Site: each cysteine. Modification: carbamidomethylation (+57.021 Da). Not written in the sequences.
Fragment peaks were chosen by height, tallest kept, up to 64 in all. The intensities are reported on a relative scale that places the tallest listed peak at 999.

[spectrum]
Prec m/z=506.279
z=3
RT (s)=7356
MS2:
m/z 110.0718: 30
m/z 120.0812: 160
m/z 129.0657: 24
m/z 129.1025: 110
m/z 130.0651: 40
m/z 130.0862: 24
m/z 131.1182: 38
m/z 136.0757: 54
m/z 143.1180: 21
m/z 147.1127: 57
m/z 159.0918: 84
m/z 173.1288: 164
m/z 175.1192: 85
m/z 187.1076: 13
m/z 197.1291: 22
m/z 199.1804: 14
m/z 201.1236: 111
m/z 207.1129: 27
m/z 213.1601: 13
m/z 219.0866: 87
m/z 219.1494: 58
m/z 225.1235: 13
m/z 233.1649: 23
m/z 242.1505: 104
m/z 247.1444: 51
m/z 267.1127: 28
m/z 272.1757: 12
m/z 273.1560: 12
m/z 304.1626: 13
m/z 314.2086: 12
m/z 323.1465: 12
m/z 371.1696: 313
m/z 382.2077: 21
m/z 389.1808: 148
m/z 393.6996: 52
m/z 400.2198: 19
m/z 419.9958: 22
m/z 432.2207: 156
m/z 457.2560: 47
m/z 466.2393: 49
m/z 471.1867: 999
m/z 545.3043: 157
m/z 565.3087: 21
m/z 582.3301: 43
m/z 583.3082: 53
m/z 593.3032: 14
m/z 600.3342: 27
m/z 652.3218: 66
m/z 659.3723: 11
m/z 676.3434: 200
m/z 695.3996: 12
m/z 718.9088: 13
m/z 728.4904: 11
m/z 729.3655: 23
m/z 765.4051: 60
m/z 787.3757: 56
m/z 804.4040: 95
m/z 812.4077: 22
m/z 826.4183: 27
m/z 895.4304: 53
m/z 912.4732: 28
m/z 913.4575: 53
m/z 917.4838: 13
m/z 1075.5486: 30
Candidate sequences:
#1 SLLQGTIQMIQER: 99%
PTMs: none
Elemental formula: C64H113N19O21S
Calculated mass: 1515.8079 Da
Taxon: Homo sapiens
Residues whose order the peaks leave open: S1-L2, G5-T6
Annotation:
173.1288,a2
175.1192,y1
201.1236,b2
273.1560,y4^2
304.1626,y2
314.2086,b3
393.6996,y6-18^2
400.2198,int. LQGT
432.2207,y3
545.3043,y4
582.3301,b6-18
583.3082,b6-17
593.3032,y10-18^2
600.3342,b6
676.3434,y5
787.3757,y6-17
804.4040,y6
917.4838,y7
1075.5486,y9

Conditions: Taxon: Homo sapiens. Sample details: material: glioblastoma cell line cells. Fragment ions were generated by HCD.